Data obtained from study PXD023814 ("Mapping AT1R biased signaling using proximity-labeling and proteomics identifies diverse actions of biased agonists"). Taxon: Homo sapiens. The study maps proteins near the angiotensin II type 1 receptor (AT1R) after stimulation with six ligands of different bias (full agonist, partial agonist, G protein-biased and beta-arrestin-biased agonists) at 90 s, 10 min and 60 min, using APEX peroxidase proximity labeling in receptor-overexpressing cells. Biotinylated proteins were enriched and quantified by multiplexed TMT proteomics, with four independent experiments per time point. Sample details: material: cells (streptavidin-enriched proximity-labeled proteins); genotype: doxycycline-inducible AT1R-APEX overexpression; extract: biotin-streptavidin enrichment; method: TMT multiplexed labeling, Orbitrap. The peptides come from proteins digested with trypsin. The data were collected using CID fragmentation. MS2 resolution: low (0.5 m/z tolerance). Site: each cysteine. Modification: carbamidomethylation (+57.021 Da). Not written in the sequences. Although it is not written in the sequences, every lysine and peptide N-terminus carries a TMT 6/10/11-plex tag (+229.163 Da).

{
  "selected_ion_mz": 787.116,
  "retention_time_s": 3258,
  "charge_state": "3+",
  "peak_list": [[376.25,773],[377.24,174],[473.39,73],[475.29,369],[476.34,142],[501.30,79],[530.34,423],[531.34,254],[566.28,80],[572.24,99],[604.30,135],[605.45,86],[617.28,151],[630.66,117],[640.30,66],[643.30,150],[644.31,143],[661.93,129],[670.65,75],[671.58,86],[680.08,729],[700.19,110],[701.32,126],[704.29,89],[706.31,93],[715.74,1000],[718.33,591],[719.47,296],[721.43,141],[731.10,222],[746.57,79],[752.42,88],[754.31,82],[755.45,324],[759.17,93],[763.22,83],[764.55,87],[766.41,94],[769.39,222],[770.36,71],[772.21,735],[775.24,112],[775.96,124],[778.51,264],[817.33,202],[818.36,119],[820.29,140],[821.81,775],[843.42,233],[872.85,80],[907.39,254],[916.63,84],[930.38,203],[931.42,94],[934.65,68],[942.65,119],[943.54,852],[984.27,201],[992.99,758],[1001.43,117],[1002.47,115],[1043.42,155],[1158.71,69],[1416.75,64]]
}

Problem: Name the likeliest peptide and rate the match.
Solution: SLAAAGSGTDAQVALVNEVK - 99%

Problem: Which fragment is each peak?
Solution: 376.25 is y(1) | 377.24 is y(1) isotope | 475.29 is y(2) | 476.34 is y(2) isotope | 566.28 is b(11)^2+ | 572.24 is b(4) | 604.30 is y(3) | 643.30 is b(5) | 670.65 is b(13)-H2O^2+ | 680.08 is b(13)^2+ | 701.32 is y(4)-NH3 | 706.31 is b(14)-H2O^2+ | 715.74 is b(14)^2+ | 718.33 is y(4) | 719.47 is y(4) isotope | 769.39 is b(7)-H2O | 770.36 is b(7)-H2O isotope | 772.21 is b(15)^2+ | 817.33 is y(5) | 818.36 is y(5) isotope | 821.81 is b(16)^2+ | 930.38 is y(17)^2+ or y(6) | 992.99 is b(19)^2+ | 1001.43 is y(7)